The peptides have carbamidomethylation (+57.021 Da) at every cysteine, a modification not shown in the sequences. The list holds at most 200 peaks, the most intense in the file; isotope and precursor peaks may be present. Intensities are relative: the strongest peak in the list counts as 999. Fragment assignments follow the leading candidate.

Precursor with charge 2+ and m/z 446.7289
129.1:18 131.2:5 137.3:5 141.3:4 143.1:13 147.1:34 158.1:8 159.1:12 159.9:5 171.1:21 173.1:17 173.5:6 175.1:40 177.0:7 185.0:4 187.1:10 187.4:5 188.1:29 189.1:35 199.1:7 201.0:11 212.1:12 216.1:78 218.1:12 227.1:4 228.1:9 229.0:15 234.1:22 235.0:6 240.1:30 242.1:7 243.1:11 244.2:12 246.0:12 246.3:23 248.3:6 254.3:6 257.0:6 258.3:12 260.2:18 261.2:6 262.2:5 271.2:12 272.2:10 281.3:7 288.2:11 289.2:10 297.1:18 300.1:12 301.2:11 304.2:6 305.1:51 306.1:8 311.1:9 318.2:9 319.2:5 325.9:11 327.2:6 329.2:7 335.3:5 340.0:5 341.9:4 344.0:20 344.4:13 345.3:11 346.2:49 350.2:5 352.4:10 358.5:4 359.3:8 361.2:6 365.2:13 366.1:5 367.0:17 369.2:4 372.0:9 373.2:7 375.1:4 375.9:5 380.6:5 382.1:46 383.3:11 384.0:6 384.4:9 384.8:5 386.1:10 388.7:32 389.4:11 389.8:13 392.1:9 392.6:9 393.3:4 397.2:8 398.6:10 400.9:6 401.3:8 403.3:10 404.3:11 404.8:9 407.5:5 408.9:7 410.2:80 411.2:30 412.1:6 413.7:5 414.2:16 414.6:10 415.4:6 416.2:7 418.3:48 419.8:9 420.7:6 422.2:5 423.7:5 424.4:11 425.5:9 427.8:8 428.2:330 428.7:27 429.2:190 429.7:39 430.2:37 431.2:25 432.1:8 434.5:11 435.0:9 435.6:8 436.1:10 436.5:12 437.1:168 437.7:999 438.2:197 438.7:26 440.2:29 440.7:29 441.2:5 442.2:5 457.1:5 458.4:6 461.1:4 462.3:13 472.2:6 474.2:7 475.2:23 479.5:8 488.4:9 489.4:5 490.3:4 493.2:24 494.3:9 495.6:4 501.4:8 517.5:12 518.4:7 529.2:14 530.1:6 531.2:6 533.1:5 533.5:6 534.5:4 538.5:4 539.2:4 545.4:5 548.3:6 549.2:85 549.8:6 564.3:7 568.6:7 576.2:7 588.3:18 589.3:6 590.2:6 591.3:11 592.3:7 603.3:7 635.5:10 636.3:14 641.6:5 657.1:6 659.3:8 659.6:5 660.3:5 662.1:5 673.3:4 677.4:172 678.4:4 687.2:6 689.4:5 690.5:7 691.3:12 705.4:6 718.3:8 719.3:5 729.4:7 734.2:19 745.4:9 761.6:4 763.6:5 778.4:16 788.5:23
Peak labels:
147.1 → y1
188.1 → a2
234.1 → y2
305.1 → y3
344.0 → b3
418.3 → y4
437.7 → p-H2O²⁺
475.2 → b4
549.2 → y5
677.4 → y6
678.4 → y6+i
Proposed sequence: NTQMIASK
Confidence: firm, 99%
Mods: none
Monoisotopic mass: 891.4484 Da
Protein: Thioredoxin domain-containing protein (AB1Y20_015112, A0AB34JXH3)
Location: 138-145
Organism: Prymnesium parvum
Residues whose order the peaks leave open: N1-T2

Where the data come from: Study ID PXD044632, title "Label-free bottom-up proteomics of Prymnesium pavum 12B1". The material is from Prymnesium parvum. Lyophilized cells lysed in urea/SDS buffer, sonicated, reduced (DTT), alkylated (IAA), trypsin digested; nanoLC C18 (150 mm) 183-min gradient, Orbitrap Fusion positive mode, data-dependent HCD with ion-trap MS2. The sample: strain: 12B1; material: lyophilized cell pellet; extract: tryptic peptides (urea/SDS lysate). Protease used: trypsin. Instrument used: Orbitrap Fusion. Fragmentation used: CID. Expect fragment mass errors of up to 0.5 m/z.